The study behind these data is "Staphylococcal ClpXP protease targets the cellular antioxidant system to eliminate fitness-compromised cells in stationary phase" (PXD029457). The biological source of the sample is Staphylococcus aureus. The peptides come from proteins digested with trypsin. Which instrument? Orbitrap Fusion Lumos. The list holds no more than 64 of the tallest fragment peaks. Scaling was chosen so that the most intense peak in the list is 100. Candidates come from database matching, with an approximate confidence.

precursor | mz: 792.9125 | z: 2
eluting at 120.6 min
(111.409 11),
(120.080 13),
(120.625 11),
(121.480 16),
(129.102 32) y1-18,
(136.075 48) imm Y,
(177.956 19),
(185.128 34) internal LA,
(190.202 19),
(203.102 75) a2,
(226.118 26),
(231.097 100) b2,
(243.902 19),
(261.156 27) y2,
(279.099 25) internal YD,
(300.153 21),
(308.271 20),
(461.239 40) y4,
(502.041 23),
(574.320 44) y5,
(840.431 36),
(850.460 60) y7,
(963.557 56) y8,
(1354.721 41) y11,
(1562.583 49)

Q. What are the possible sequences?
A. TEYDLLYLLAENK
Est. probability: 99%
Runners-up: nothing close